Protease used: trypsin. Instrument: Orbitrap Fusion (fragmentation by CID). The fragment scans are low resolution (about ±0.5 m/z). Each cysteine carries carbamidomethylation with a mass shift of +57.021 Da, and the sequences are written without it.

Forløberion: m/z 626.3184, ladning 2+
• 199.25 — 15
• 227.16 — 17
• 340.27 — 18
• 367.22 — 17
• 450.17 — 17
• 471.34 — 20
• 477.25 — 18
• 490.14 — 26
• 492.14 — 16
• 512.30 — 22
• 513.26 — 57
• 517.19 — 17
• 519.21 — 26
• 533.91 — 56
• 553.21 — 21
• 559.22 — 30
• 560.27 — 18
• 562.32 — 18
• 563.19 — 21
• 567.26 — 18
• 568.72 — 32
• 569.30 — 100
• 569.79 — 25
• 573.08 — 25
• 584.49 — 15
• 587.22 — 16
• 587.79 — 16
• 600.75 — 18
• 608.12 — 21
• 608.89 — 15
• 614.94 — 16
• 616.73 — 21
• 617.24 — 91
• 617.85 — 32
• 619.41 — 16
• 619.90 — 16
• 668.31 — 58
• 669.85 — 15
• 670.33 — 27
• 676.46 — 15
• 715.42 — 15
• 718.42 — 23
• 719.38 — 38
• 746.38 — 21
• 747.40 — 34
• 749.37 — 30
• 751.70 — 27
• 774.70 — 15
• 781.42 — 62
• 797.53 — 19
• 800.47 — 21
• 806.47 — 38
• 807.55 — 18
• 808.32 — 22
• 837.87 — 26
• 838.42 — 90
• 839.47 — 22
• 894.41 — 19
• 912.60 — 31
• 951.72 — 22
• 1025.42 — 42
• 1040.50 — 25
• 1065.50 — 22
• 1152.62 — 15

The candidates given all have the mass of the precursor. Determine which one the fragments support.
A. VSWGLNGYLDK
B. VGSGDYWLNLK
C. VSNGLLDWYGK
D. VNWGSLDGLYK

C

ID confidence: 0.99
Explained peaks: 340.27 = b4-H2O; 367.22 = y3; 471.34 = b5; 553.21 = y4; 567.26 = b6-NH3; 584.49 = b6; 617.24 = precursor-H2O²⁺; 668.31 = y5; 781.42 = y6; 894.41 = y7; 1065.50 = y9; 1152.62 = y10